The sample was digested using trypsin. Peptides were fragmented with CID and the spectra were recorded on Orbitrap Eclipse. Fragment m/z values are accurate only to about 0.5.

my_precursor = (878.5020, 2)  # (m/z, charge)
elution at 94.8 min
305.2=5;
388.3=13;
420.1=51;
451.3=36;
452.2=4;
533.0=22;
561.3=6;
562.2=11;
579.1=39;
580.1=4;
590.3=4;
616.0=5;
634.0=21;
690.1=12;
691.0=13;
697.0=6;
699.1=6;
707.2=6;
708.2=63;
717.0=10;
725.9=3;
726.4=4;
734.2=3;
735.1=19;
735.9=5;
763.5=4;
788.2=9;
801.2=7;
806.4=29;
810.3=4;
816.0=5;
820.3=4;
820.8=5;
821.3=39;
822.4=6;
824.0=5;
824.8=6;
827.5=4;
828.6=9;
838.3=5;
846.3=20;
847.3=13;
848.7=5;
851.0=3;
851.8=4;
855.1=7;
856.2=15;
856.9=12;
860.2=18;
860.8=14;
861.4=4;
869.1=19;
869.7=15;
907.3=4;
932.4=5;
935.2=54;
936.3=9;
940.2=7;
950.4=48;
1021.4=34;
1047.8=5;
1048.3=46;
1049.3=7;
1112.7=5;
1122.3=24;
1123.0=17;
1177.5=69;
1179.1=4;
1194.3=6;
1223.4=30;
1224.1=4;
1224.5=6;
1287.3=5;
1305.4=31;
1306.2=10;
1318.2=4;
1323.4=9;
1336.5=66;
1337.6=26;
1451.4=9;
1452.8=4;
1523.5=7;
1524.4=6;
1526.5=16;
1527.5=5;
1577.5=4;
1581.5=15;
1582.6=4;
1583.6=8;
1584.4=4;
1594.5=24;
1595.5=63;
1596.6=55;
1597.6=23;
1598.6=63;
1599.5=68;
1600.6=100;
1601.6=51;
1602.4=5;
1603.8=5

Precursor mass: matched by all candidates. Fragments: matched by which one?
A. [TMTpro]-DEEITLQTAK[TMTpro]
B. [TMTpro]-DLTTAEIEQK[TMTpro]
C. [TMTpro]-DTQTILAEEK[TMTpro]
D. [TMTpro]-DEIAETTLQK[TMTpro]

Answer: B ([TMTpro]-DLTTAEIEQK[TMTpro]). Matched ions (b and y): 4 for A, 19 for B, 6 for C and 6 for D.

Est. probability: 99%
Identified fragments:
* 420.1 = b1
* 451.3 = y1
* 452.2 = y1 M+1
* 533.0 = b2
* 562.2 = y2-NH3 or y7²⁺
* 579.1 = y2
* 580.1 = y2 M+1
* 616.0 = b3-H2O
* 634.0 = b3
* 690.1 = y3-H2O
* 707.2 = a4
* 708.2 = y3
* 735.1 = b4
* 788.2 = b5-H2O
* 806.4 = b5
* 821.3 = y4
* 822.4 = y4 M+1
* 869.1 = p-H2O²⁺
* 907.3 = a6
* 932.4 = y5-H2O
* 935.2 = b6
* 936.3 = b6 M+1
* 950.4 = y5
* 1021.4 = y6
* 1048.3 = b7
* 1049.3 = b7 M+1
* 1122.3 = y7
* 1177.5 = b8
* 1223.4 = y8
* 1305.4 = b9
* 1306.2 = b9 M+1
* 1336.5 = y9
* 1337.6 = y9 M+1